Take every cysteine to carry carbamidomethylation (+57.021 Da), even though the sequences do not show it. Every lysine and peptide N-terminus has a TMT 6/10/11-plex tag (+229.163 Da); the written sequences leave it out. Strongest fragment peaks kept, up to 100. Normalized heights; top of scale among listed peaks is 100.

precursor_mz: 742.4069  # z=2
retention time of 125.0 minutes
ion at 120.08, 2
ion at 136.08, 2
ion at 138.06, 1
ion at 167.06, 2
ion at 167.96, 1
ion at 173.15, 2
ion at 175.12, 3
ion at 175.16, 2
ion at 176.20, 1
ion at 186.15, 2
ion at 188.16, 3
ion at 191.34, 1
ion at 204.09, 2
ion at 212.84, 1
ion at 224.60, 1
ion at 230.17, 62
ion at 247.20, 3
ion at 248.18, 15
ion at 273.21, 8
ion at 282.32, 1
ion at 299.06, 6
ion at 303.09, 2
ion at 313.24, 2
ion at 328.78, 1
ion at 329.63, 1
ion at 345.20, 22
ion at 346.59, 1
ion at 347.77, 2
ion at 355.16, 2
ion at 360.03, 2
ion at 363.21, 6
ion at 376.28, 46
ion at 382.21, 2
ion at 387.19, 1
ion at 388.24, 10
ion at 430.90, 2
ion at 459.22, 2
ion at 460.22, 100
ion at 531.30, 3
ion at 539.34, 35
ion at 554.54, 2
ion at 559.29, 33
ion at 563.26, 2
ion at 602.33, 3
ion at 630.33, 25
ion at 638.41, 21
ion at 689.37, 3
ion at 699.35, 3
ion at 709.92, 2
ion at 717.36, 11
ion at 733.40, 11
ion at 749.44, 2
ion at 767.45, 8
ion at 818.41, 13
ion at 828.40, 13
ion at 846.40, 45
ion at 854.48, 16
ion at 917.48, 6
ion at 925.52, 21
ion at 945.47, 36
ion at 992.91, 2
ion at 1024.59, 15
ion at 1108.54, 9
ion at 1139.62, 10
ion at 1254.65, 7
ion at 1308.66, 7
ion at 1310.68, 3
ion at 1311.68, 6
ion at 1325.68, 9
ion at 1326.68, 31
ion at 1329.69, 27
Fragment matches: 376.28: y1 | 539.34: y2 | 638.41: y3 | 767.45: y4 | 854.48: y5 | 925.52: y6 | 1024.59: y7 | 1139.62: y8 | 345.20: b1 | 460.22: b2 | 559.29: b3 | 630.33: b4 | 717.36: b5 | 846.40: b6 | 945.47: b7 | 1108.54: b8 | 749.44: y4-H2O | 699.35: b5-H2O | 828.40: b6-H2O | 531.30: a3 | 602.33: a4 | 689.37: a5 | 818.41: a6 | 917.48: a7 | 733.40: precursor-H2O(2+) | 387.19: internal VASE | 136.08: Imm-Y | 230.17: whole tag
Possible peptides:
1) DDVASEVYK (0.99)
Molecular formula: C60[13C]8H108N12[15N]2O22
Theoretical neutral mass: 1482.7972 Da
Mass error: +1.4 ppm
Explained intensity: 75%
Bonds covered: 8 of 8
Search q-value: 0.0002
Protein match: GPI-anchor transamidase component PIGS (PIGS, Q96S52)
Residues: 459-467
Protein's organism: Homo sapiens

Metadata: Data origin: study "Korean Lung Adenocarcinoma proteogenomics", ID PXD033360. The analysed material came from Homo sapiens. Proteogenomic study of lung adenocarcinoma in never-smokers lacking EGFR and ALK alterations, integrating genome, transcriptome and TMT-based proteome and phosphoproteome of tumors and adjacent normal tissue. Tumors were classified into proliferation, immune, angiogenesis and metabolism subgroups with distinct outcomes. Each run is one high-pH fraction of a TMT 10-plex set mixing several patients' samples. The sample: material: lung tissue; clinical group: never-smoker lung adenocarcinoma without EGFR or ALK alteration; extract: tryptic peptides, high-pH reversed-phase fraction, global proteome; fraction: 16. Proteins were digested with trypsin. Acquisition details: instrument Q Exactive, fragmentation HCD.